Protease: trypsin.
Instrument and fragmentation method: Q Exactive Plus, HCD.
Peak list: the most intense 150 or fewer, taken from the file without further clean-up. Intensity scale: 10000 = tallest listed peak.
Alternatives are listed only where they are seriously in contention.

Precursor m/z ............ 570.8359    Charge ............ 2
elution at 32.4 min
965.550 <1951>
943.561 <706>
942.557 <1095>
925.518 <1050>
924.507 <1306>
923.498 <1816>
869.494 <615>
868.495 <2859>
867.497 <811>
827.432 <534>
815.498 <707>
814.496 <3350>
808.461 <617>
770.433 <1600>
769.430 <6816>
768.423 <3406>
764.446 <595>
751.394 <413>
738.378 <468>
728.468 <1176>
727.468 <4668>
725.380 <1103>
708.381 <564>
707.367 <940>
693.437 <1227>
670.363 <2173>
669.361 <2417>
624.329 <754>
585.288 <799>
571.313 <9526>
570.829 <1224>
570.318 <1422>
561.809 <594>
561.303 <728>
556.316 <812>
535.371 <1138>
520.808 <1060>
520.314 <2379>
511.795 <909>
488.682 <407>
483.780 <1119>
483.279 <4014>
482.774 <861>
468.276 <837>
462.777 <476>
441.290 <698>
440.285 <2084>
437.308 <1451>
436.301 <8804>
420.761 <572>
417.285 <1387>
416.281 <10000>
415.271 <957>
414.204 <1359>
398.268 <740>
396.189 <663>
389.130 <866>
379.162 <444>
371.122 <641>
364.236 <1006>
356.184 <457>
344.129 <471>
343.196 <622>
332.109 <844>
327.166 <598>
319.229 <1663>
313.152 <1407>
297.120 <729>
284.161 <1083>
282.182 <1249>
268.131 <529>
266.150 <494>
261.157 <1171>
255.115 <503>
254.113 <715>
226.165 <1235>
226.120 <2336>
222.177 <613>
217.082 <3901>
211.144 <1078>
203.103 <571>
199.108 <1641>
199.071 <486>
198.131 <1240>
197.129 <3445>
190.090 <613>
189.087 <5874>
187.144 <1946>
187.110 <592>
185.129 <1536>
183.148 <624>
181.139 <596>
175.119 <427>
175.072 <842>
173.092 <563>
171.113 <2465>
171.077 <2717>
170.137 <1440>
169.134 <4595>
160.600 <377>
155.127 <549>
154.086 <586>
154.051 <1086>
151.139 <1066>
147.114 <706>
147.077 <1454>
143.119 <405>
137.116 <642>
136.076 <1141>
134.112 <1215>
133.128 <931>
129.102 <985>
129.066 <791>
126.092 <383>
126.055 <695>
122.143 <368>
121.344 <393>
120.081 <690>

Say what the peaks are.
133.128	y1-H2O
134.112	y1-NH3
151.139	y1
171.113	a2
199.108	b2
222.177	y2
266.150	internal-PPA
313.152	internal-PQS
319.229	y3
327.166	b3
364.236	y7 2+
396.189	b4-H2O
398.268	y4-H2O
414.204	b4
416.281	y4
417.285	y4 isotope
462.777	y9-H2O 2+
511.795	y10-NH3 2+
520.314	y10 2+
570.829	precursor 2+
707.367	b7-H2O
725.380	b7
727.468	y7
728.468	y7 isotope
814.496	y8
815.498	y8 isotope
942.557	y9
943.561	y9 isotope

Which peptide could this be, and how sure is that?
TPQSPTLPPAK(+4.03) (very strong)

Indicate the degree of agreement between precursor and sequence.
Referenced to the computed m/z of 570.8317, the error is +7.4 ppm.

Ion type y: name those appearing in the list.
y1, y2, y3, y4, y7, y8, y9 and y10.